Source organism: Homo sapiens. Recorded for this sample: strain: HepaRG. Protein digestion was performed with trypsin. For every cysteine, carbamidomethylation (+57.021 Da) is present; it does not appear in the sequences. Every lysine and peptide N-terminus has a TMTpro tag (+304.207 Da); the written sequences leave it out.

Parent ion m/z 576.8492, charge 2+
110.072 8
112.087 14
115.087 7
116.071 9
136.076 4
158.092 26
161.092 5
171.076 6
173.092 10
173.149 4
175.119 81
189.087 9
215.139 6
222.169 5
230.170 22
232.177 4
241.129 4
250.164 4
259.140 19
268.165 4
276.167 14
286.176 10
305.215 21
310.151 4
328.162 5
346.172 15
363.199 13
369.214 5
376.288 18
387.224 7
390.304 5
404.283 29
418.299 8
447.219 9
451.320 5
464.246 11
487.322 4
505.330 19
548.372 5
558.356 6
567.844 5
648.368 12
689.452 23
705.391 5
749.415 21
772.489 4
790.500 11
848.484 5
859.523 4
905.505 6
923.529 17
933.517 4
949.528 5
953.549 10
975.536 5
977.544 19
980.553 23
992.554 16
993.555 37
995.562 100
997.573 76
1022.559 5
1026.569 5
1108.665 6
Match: VTALTSTR
Confidence: confident, 99%
Modified residues: only the fixed ones; Formula: C43[13C]7H90N12[15N]2O16; Monoisotopic mass: 1151.6835 Da; Explained intensity: 46%; Cleavages seen: 6 of 7; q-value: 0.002; Protein: Hydroxyproline dehydrogenase (PRODH2, Q9UF12); Protein positions: 161-168; Protein's organism: Homo sapiens; Observed mass: 1151.684 Da
Marked peaks: 175.119: y1 | 276.167: y2 | 363.199: y3 | 464.246: y4 | 648.368: y6 | 749.415: y7 | 404.283: b1 | 505.330: b2 | 689.452: b4 | 790.500: b5 | 158.092: y1-NH3 | 259.140: y2-NH3 | 346.172: y3-NH3 | 447.219: y4-NH3 | 487.322: b2-H2O | 558.356: b3-H2O | 772.489: b5-H2O | 859.523: b6-H2O | 376.288: a1 | 548.372: a3 | 567.844: precursor-H2O 2+ | 268.165: internal TAL-H2O | 286.176: internal TAL | 387.224: internal TALT | 112.087: imm R-NH3 | 305.215: tag ion